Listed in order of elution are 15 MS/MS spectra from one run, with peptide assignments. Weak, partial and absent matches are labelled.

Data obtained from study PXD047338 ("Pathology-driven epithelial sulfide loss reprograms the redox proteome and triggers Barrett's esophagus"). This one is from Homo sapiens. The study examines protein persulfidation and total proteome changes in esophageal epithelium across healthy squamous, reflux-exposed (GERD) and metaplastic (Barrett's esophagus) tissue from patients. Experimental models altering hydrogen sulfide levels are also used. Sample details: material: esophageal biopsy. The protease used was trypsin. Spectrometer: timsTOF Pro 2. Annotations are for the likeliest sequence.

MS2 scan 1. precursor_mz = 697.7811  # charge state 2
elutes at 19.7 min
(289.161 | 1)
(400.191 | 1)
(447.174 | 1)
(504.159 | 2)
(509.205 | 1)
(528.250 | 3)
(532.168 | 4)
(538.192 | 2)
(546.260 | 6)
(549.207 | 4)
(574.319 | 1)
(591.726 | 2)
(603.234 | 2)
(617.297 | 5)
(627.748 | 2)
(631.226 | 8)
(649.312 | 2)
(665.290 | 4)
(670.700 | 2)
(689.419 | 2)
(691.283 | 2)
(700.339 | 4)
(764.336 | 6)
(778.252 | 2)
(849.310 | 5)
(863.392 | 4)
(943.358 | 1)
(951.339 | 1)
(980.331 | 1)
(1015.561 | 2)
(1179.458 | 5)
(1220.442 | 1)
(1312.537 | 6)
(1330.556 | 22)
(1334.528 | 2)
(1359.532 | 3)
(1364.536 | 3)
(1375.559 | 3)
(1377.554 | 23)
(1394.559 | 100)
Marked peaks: 289.161 (y2 +NR); 546.260 (y4 +EQ); 617.297 (y5 +A); 764.336 (y6 +M(+15.99)); 863.392 (y7 +V); 1179.458 (y9 +YE(+23.96)); 532.168 (b4); 631.226 (b5 +V); 778.252 (b6 +M(+15.99)); 849.310 (b7 +A); 1220.442 (b10 +EQN); 400.191 (y3-NH3); 528.250 (y4-H2O); 603.234 (a5); 1394.559 (precursor)
Match: SQYEVM(+15.99)AEQNR and an aluminium ion in place of three protons (+23.958 Da), position not fixed by the fragments
Est. probability: 90%
Protein's organism: Homo sapiens

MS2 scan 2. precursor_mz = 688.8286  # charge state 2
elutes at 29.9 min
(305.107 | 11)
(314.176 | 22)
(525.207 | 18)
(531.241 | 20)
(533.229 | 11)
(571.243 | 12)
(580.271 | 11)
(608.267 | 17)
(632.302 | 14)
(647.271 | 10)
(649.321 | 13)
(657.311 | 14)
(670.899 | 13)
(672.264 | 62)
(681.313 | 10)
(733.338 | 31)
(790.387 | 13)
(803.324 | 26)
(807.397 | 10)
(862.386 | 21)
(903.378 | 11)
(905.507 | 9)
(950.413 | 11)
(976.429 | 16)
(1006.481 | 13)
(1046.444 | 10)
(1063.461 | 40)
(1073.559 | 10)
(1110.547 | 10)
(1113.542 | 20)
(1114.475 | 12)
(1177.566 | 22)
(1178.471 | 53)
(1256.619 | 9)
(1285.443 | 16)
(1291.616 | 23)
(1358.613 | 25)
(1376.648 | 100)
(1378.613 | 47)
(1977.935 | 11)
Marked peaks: 305.107 (y3 +N(+0.98)GN); 733.338 (y7); 862.386 (y8 +E); 976.429 (y9 +N); 1063.461 (y10 +S); 1046.444 (y10-NH3)
Match: ISLSNESNKVN(+0.98)GN
Est. probability: 90%
Also possible: ISLSNESN(+0.98)KVNGN, 5%
These differ only in where the modification sits.
PTMs: deamidation on N11
Formula: C55H93N17O24
Precursor error: -11.1 ppm
Backbone bonds with an ion: 5 of 12
Protein's organism: Homo sapiens

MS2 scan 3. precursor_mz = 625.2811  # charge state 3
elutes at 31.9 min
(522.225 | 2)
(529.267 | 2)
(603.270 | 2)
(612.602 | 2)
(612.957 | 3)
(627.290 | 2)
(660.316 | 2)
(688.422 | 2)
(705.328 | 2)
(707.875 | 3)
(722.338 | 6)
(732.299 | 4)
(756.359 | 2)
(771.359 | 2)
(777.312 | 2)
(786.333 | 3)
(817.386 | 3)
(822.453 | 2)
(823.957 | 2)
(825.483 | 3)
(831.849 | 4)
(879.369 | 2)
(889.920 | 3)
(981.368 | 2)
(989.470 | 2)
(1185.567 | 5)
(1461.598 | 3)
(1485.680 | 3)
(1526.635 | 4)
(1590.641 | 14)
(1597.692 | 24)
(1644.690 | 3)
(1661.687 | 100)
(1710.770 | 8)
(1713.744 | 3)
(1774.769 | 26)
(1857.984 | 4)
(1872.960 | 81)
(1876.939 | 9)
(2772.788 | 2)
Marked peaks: no ion series assigned
Match: unidentified

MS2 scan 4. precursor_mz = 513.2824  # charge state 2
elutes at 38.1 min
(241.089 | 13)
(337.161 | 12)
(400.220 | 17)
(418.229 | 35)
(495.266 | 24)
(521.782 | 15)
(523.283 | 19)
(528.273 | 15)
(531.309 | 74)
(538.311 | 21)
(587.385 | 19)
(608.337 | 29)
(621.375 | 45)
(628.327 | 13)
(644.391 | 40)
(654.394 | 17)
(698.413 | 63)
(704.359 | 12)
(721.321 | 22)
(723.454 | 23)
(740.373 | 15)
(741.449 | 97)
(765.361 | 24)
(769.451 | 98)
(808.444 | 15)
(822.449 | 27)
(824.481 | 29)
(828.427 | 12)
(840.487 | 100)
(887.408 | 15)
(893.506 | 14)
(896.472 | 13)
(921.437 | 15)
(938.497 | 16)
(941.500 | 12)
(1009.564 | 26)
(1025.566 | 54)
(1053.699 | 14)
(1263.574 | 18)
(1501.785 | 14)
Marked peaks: 418.229 (y4); 531.309 (y5 +L); 644.391 (y6 +I); 741.449 (y7 +P); 824.481 (y8 +T(-18.01)); 495.266 (b5); 608.337 (b6 +L); 822.449 (b8 +VD); 400.220 (y4-H2O); 723.454 (y7-H2O)
Match: SNT(-18.01)PILVDGK
Est. probability: 80%
Also possible: S(-18.01)NTPILVDGK, 10%
These differ only in where the modification sits.
Protein's organism: Homo sapiens

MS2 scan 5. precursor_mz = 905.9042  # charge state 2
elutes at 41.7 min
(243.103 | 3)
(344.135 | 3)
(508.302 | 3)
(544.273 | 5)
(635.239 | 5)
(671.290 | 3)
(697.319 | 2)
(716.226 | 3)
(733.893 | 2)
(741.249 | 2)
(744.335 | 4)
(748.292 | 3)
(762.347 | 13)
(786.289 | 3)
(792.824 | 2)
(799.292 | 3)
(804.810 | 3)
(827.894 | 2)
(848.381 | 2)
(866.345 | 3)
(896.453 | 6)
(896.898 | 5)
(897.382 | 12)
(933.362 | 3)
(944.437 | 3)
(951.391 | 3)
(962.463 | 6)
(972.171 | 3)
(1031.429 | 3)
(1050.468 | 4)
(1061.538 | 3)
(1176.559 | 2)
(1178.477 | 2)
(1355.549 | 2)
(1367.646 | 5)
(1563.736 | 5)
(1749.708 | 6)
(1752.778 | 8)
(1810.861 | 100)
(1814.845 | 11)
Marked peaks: 762.347 (y6); 962.463 (y8 +TV); 1061.538 (y9 +V); 1176.559 (y10 +D); 635.239 (b5); 744.335 (y6-H2O); 933.362 (b8-NH3); 1031.429 (b9-H2O); 896.898 (precursor-H2O^2); 897.382 (precursor-NH3^2)
Match: NQYDNDVTVW(+31.99)SPQGR
Est. probability: 40%

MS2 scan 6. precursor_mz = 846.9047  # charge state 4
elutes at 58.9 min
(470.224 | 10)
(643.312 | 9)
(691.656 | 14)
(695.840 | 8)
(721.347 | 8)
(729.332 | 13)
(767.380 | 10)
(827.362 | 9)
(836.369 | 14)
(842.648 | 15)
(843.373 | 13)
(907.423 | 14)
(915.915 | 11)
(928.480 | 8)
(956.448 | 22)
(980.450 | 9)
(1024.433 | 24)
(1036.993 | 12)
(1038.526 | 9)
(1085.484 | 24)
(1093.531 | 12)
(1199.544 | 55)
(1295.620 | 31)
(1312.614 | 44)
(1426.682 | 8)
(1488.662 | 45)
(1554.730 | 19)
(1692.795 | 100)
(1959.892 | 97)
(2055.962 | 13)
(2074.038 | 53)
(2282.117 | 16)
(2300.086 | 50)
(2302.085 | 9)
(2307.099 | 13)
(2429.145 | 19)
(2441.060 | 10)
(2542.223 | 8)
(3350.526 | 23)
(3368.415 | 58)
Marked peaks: 721.347 (y8); 836.369 (y9 +N(+0.98)); 915.915 (y18^2); 1959.892 (y19 +E); 980.450 (y19^2); 1036.993 (y20^2 +I); 691.656 (y20^3); 1093.531 (y21^2 +L); 2300.086 (y22 +N); 767.380 (y22^3); 2429.145 (y23 +E); 2542.223 (y24 +L); 729.332 (b6); 843.373 (b7 +N); 956.448 (b8 +L); 1085.484 (b9 +E); 1199.544 (b10 +N); 1312.614 (b11 +L); 1554.730 (b13 +IE); 2307.099 (b20); 907.423 (y18-NH3^2); 2055.962 (y20-NH3); 2282.117 (y22-H2O); 470.224 (b8-NH3^2); 1295.620 (b11-NH3); 842.648 (precursor-NH3^4); 1692.795 (precursor^2)
Match: NTNRDQNLENLIEVNSHVSENKN(+0.98)GSSNTGAK
Est. probability: 85%
PTMs: deamidation on N23
Formula: C135H222N46O56
Precursor error: -1.2 ppm
Backbone bonds with an ion: 11 of 30
Protein's organism: Homo sapiens

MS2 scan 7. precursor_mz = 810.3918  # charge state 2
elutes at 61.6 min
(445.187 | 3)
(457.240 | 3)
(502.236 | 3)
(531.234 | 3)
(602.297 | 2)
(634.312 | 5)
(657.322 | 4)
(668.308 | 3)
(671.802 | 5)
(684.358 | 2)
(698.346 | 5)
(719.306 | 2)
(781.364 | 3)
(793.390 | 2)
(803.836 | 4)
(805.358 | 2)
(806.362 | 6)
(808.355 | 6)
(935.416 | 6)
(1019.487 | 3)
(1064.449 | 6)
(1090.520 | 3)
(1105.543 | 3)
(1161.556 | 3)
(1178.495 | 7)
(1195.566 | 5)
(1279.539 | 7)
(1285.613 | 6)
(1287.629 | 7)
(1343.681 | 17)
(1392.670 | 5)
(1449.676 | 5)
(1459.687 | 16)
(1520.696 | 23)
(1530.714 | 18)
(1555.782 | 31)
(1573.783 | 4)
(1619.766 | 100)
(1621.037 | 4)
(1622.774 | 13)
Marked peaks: 805.358 (y8); 1019.487 (y10 +TL); 1090.520 (y11 +A); 1161.556 (y12 +A); 1520.696 (y15 +PFD); 1459.687 (b14); 1530.714 (b15 +A); 1619.766 (precursor)
Match: VPFDAATLHTSTAM(+15.99)AA
Est. probability: 75%
Also possible: VPFDAATLH(+15.99)TSTAMAA, 10%
These differ only in where the modification sits.

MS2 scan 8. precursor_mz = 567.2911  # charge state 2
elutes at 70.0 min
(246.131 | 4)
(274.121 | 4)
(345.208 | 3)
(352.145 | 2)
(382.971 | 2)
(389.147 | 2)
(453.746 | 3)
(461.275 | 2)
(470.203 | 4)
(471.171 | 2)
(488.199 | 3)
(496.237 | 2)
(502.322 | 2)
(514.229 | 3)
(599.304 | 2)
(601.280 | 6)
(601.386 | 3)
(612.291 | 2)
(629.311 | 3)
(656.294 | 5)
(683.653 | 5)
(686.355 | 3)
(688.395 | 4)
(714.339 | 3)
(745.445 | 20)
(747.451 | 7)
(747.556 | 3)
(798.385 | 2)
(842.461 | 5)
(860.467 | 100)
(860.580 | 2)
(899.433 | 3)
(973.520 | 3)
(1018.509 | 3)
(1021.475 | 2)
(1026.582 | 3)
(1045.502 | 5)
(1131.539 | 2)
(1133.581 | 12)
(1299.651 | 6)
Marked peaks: 502.322 (y4); 601.386 (y5 +V); 745.445 (y7 +GS); 860.467 (y8 +N(+0.98)); 274.121 (b2 +SW); 389.147 (b3 +N(+0.98)); 842.461 (y8-H2O); 1133.581 (precursor)
Match: SWN(+0.98)GSVEILK
Est. probability: 60%

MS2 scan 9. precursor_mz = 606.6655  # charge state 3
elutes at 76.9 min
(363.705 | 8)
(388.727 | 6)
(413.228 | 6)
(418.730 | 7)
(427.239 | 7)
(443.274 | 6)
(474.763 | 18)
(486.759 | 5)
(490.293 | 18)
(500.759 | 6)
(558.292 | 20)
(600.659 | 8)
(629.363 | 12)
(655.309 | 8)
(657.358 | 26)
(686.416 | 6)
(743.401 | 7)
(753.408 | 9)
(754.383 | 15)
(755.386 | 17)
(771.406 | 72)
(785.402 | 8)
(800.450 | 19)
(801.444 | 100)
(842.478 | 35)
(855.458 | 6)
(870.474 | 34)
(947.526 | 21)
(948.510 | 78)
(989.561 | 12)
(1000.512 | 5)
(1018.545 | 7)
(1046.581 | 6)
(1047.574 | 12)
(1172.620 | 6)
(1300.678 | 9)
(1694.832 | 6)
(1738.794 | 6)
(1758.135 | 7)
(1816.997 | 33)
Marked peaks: 490.293 (y4); 801.444 (y7 +N(-17.03)TI); 948.510 (y8 +F); 474.763 (y8^2); 1047.574 (y9 +V); 443.274 (b4); 558.292 (b5 +D); 657.358 (b6 +V); 771.406 (b7 +N); 870.474 (b8 +V); 686.416 (y6-H2O); 753.408 (b7-H2O); 754.383 (b7-NH3); 1000.512 (b9-NH3); 500.759 (b9-NH3^2); 842.478 (a8); 600.659 (precursor-H2O^3)
Match: RKGTDVNVFN(-17.03)TILTTR
Est. probability: 35%

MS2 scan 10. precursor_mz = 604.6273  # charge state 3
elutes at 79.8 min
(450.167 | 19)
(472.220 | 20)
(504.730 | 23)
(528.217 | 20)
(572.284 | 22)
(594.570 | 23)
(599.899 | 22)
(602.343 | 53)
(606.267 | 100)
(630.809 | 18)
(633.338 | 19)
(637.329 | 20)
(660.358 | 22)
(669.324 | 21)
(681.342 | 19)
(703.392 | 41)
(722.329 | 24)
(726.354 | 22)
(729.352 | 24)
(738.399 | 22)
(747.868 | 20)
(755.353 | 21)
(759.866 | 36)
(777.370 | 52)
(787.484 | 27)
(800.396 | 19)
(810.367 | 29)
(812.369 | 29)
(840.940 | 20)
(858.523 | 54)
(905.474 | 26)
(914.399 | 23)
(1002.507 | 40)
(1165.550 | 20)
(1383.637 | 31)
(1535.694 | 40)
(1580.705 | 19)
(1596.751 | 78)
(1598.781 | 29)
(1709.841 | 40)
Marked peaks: 602.343 (y5); 703.392 (y6 +T); 905.474 (y8 +SD); 1002.507 (y9 +P); 1383.637 (y12 +E(+23.96)VE); 681.342 (b6); 810.367 (b7 +E); 1580.705 (y14-NH3)
Match: TITLEVEPSDTIENVK and an aluminium ion in place of three protons (+23.958 Da), position not fixed by the fragments
Est. probability: 40%

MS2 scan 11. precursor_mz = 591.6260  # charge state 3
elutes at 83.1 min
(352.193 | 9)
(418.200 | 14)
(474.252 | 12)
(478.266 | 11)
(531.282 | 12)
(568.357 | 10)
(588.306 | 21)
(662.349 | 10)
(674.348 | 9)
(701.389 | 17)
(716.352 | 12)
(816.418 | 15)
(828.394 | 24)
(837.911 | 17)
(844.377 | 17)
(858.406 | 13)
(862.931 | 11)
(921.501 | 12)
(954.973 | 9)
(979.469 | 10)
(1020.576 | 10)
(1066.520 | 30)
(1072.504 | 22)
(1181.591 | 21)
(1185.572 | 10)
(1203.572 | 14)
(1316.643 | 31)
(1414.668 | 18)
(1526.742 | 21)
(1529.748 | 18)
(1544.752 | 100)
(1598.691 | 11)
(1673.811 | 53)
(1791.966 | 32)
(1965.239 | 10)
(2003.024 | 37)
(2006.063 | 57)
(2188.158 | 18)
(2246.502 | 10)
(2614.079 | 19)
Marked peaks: 418.200 (y3 +ENR); 531.282 (y4 +I); 588.306 (y5 +G); 701.389 (y6 +L); 816.418 (y7 +D); 979.469 (y8 +Y); 1066.520 (y9 +S); 1203.572 (y10 +H); 1316.643 (y11 +L); 716.352 (y12^2 +D); 1544.752 (y13 +L); 1673.811 (y14 +E); 1072.504 (b9); 1185.572 (b10 +L); 1414.668 (y12-NH3); 1526.742 (y13-H2O); 828.394 (y14-H2O^2)
Match: VELDLHSYDLGIENR
Est. probability: 99%
PTMs: none
Formula: C77H121N21O27
Precursor error: -10.1 ppm
Backbone bonds with an ion: 12 of 14
Protein's organism: Homo sapiens

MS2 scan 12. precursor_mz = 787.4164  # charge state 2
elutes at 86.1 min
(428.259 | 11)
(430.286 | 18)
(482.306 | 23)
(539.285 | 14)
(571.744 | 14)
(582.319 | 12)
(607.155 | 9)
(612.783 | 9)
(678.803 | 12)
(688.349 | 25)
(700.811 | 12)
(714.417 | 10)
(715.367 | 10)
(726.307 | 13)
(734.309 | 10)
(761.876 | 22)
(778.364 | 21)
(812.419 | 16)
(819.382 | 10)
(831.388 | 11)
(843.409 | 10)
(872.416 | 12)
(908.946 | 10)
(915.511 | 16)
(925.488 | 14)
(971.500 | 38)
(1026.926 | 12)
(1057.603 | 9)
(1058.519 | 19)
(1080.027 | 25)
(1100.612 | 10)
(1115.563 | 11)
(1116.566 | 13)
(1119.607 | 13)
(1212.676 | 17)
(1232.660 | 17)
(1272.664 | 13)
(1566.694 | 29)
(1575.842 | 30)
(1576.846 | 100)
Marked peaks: 482.306 (y4); 915.511 (y9); 1116.566 (y12 +GSG)
Match: GSSLLGSGGSAFAPPLR
Est. probability: 60%

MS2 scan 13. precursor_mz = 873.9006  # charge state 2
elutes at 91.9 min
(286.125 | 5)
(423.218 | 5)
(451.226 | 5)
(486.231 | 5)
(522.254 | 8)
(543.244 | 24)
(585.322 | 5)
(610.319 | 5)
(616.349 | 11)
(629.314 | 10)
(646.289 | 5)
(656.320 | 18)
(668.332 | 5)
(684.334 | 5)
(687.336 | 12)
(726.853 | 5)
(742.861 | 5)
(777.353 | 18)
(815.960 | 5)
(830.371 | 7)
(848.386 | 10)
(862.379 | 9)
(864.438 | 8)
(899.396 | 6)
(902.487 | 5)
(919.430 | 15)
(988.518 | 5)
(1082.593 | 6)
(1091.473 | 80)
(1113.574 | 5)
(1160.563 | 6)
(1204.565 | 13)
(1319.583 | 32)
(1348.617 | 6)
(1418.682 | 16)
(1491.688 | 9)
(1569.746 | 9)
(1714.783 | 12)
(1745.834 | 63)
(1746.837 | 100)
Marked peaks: no ion series assigned
Match: unidentified

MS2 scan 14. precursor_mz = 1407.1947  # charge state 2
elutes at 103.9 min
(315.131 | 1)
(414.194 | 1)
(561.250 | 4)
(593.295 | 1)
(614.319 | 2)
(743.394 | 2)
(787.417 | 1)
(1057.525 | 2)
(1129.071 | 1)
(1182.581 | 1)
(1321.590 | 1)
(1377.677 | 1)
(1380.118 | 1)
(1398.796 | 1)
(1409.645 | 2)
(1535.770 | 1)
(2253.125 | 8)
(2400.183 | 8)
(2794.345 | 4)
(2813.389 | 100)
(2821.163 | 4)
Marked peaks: 614.319 (y5); 1057.525 (y9); 2253.125 (y21); 2400.183 (y22 +F); 315.131 (b3 +DQA); 414.194 (b4 +V); 2813.389 (precursor)
Match: DQAVFPQN(+0.98)GLVVSSVDVQSVEPVDQR
Est. probability: 55%

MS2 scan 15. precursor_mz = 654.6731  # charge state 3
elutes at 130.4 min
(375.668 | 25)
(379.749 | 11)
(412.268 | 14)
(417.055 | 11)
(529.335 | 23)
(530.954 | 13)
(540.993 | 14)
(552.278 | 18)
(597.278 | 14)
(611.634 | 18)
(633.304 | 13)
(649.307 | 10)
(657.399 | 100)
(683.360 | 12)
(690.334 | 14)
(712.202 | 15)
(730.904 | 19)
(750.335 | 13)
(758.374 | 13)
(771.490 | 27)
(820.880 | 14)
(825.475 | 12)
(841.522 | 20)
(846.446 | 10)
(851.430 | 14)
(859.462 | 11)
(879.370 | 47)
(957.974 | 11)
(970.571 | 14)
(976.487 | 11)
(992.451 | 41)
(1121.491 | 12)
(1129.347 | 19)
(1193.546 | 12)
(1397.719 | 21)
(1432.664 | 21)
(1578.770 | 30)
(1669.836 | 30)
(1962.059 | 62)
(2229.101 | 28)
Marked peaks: 529.335 (y4); 657.399 (y5 +Q); 841.522 (y7 +AL); 970.571 (y8 +E); 683.360 (y11^2 +E(+23.96)EL); 750.335 (b6); 879.370 (b7 +E); 992.451 (b8 +L); 1121.491 (b9 +E)
Match: NQLLQEELEALQLQLR and an aluminium ion in place of three protons (+23.958 Da), position not fixed by the fragments
Est. probability: 40%